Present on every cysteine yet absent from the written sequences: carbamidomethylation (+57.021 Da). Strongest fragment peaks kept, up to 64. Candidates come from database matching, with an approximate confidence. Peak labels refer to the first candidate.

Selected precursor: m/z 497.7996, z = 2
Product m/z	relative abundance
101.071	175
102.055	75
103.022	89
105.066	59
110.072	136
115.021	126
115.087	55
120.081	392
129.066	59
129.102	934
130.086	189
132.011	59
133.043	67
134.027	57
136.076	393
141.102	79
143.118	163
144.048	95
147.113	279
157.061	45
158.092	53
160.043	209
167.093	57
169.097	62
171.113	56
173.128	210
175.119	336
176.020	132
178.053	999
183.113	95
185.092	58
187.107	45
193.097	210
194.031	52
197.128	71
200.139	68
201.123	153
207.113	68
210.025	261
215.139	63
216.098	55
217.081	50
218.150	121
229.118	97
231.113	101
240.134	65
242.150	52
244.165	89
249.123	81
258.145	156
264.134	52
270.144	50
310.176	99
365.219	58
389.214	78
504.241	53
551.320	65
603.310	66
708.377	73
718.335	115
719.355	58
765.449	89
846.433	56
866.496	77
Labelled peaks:
101.071 → imm(Q)
129.102 → y1-18
130.086 → y1-17
136.076 → imm(Y)
147.113 → y1
310.176 → y2
551.320 → y4
765.449 → y6
866.496 → y7
Call: KTTILQYK, 90%
Modifications: none
Monoisotopic mass: 993.5859 Da
Error: -1.2 ppm
Share of listed intensity explained: 27%
Bonds covered: 5 of 7
Observed mass: 993.585 Da

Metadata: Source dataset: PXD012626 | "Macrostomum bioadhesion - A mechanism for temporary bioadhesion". Sample source (organism): Macrostomum lignano. Experimental condition: strain: DV1; material: adhesive footprints. The protease used was trypsin. Acquisition: HCD on Q Exactive.